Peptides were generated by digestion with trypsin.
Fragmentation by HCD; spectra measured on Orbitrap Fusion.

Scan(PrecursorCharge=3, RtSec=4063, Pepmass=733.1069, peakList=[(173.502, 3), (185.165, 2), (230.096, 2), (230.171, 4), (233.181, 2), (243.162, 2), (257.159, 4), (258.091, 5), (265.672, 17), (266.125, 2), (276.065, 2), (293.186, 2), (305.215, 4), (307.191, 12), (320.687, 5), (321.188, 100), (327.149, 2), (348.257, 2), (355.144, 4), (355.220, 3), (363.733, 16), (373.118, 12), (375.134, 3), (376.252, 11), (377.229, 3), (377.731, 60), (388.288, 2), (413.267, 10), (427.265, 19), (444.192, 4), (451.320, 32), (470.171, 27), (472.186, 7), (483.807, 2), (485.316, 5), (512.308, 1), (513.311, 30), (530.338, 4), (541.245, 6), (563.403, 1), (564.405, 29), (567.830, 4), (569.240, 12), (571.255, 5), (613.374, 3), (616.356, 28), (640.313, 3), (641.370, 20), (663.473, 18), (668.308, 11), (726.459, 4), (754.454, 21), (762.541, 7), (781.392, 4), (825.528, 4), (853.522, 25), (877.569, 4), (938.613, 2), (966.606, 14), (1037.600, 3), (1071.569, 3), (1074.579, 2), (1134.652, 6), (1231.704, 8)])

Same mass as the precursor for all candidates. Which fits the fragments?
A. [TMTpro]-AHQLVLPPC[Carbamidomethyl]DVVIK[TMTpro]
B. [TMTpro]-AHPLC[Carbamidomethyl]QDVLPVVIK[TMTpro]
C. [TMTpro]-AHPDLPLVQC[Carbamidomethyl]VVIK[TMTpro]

Option A: [TMTpro]-AHQLVLPPC[Carbamidomethyl]DVVIK[TMTpro]. Compare the matched b and y ions: 21 for A, 7 for B and 7 for C.

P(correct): 0.99
Annotated peaks:
230.096 int(PC[Carbamidomethyl]-CO)
257.159 b2++
258.091 int(PC[Carbamidomethyl])
266.125 int(HQ)
276.065 int(C[Carbamidomethyl]D)
305.215 whole tag
321.188 b3++
348.257 a1
355.144 int(PPC[Carbamidomethyl])
373.118 int(PC[Carbamidomethyl]D)
375.134 int(C[Carbamidomethyl]DV)
376.252 b1
377.731 b4++
427.265 b5++
451.320 y1
470.171 int(PPC[Carbamidomethyl]D)
472.186 int(PC[Carbamidomethyl]DV)
483.807 b6++
485.316 a2
513.311 b2
564.405 y2
567.830 y7++
569.240 int(PPC[Carbamidomethyl]DV)
571.255 int(PC[Carbamidomethyl]DVV)
613.374 a3
616.356 y8++
641.370 b3
663.473 y3
668.308 int(PPC[Carbamidomethyl]DVV)
726.459 a4
754.454 b4
762.541 y4
825.528 a5
853.522 b5
877.569 y5
938.613 a6
966.606 b6
1037.600 y6
1134.652 y7
1231.704 y8